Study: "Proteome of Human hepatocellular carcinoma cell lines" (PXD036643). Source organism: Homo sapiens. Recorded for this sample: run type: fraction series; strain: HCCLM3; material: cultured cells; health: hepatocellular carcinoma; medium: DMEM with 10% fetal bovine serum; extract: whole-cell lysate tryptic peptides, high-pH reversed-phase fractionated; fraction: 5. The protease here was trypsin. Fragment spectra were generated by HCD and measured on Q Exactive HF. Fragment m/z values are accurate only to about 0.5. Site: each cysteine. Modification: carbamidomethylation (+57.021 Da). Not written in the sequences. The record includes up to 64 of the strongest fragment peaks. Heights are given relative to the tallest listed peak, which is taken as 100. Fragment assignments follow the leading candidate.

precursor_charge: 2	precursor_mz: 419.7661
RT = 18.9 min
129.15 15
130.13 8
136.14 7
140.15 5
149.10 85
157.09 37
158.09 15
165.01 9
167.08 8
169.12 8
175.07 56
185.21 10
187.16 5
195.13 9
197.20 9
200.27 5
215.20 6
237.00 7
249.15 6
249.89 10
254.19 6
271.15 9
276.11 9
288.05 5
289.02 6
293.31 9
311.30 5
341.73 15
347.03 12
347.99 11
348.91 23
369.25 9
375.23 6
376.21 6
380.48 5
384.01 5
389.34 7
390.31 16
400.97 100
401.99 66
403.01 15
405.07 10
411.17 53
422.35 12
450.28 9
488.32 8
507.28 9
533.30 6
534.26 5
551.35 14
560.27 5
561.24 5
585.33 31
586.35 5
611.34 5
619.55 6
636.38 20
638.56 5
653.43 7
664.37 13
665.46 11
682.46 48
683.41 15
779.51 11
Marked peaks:
* 175.07 = y1 +R
* 288.05 = y2 +L
* 389.34 = y3 +T
* 488.32 = y4 +V
* 585.33 = y5 +P
* 293.31 = y5^2
* 682.46 = y6 +P
* 341.73 = y6^2
* 254.19 = b2 +RP
* 450.28 = b4 +PV
* 551.35 = b5 +T
* 664.37 = b6 +L
* 157.09 = y1-18
* 271.15 = y2-17
* 237.00 = b2-17
* 533.30 = b5-18
* 129.15 = a1
* 636.38 = a6
* 586.35 = y5 13C
* 683.41 = y6 13C
Rank 1: RPPVTLR (prob. 99%)
Intensity explained: 34%
Bond coverage: 6 of 6
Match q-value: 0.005
Cleavage: one end was not made by the enzyme